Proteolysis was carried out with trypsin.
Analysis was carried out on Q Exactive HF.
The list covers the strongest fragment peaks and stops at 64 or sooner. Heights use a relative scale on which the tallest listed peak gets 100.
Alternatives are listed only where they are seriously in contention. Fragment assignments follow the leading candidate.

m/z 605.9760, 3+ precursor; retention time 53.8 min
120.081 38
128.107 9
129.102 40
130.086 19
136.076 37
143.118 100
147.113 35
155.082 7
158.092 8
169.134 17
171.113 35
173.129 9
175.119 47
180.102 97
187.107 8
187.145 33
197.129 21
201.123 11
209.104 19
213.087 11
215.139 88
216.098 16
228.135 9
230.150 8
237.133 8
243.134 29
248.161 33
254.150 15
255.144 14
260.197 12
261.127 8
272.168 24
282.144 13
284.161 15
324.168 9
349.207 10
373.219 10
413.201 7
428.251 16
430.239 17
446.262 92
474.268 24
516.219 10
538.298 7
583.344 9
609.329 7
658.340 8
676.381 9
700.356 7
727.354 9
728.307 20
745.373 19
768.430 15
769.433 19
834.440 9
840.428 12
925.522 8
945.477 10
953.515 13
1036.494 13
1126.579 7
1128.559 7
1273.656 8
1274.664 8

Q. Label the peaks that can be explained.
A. 129.102 [y1-18] | 130.086 [y1-17] | 136.076 [imm Y] | 147.113 [y1] | 215.139 [a2] | 230.150 [y2-18] | 243.134 [b2] | 248.161 [y2] | 324.168 [internal-SVH] | 349.207 [y3] | 428.251 [y4-18] | 446.262 [y4] | 658.340 [y6] | 745.373 [y7] | 1036.494 [y10]

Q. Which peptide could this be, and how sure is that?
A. {"LETLSVHAGYSPDPTTK": "99%"}